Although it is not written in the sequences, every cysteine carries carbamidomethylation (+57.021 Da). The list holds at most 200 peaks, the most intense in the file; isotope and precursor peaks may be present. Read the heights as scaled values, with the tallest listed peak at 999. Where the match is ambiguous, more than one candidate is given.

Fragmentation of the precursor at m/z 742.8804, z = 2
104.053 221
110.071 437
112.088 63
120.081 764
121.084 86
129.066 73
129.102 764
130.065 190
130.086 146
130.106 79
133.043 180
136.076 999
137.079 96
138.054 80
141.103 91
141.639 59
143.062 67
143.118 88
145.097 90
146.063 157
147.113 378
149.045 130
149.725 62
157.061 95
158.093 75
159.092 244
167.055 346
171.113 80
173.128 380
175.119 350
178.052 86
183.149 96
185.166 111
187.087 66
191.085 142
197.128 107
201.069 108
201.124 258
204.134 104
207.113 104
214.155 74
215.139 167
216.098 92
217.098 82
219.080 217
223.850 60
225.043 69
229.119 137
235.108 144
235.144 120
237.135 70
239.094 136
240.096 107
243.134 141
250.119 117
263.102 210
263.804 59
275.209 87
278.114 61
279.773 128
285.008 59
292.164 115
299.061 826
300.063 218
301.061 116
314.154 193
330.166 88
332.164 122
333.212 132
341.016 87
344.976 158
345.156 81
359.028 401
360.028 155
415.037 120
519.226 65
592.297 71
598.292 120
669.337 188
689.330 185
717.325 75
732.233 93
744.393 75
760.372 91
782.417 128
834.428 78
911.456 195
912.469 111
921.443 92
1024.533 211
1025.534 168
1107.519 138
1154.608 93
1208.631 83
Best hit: MSLELEIACYKK (99%)
Formula: C65H109N15O20S2 | Bond coverage: 9 of 11 | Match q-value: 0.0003 | Species: Elysia crispata | Precursor neutral mass: 1483.746 Da
Identified fragments:
* 136.08 = immonium Y
* 129.10 = y1-H2O
* 147.11 = y1
* 104.05 = immonium M
* 219.08 = b2
* 1024.53 = y8
* 911.46 = y7
* 314.15 = b3-H2O
* 669.34 = y5
* 133.04 = immonium C(cam)
* 1025.53 = y8+i
* 130.09 = y1-NH3
* 191.09 = a2
* 782.42 = y6
* 332.16 = b3
* 598.29 = y4
* 201.07 = b2-H2O
* 137.08 = immonium Y+i
* 330.17 = SLE internal
* 275.21 = y2
* 345.16 = IAC internal
* 130.11 = y1-H2O+i

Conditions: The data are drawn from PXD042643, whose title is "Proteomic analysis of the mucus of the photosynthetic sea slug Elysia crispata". Sample origin: Elysia crispata. Recorded for this sample: material: mucus; time: adult. Enzyme: trypsin. The measurements used Q Exactive as the mass spectrometer and HCD for fragmentation.